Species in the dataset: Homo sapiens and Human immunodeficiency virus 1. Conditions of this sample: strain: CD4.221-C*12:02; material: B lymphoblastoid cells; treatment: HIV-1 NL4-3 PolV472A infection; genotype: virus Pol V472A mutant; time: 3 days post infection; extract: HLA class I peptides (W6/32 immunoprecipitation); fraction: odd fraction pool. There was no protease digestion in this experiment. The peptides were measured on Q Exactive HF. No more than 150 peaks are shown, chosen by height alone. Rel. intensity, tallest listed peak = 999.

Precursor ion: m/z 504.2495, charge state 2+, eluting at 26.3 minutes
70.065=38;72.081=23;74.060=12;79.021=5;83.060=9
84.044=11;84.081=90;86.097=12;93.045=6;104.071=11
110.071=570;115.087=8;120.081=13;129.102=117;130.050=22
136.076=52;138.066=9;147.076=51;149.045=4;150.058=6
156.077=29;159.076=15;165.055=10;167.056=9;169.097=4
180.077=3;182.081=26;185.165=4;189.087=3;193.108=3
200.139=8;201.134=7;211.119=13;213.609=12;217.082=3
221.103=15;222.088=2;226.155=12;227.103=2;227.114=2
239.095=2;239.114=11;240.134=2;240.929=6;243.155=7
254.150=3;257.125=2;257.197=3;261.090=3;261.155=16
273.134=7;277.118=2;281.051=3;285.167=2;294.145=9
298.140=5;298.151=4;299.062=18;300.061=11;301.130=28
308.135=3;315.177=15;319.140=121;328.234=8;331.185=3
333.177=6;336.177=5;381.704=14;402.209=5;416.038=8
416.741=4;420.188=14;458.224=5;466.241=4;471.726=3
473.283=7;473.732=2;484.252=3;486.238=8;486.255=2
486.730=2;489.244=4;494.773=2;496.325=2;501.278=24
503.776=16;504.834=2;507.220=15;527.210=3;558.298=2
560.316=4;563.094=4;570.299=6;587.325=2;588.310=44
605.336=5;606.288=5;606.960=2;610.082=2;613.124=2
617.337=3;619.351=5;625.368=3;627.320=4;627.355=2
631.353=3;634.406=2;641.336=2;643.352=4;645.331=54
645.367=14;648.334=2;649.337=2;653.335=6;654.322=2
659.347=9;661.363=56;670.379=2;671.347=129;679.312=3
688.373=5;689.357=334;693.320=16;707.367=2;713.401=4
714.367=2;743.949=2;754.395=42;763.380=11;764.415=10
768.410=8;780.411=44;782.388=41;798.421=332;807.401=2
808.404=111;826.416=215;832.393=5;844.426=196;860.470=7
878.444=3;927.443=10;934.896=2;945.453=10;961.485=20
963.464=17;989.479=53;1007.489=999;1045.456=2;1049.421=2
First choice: SARSVSTHY, probability 0.99
PTMs: none
Monoisotopic mass: 1006.4832 Da
Error: +1.2 ppm
Bonds covered: 7 of 8
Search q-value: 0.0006
Taxon: Homo sapiens
Precursor neutral mass: 1006.484 Da
Stretches of unproven order: S1-A2
Peak labels: immonium V (72.081); immonium T (74.060); immonium H (110.071); immonium Y (136.076); b2 (159.076); y1 (182.081); ST internal (189.087); TH-CO internal (211.119); TH-H2O internal (221.103); TH internal (239.114); b3-NH3 (298.151); y2-H2O (301.130); b3 (315.177); y2 (319.140); b7-H2O(2+) (336.177); b4 (402.209); y3 (420.188); a5 (473.283); b5-NH3 (484.252); b5 (501.278); y4 (507.220); a6 (560.316); b6-H2O (570.299); b6 (588.310); y5 (606.288); a7 (661.363); b7-H2O (671.347); b7 (689.357); y6 (693.320); a8 (798.421); b8-H2O (808.404); b8 (826.416); y7-NH3 (832.393); prec (1007.489)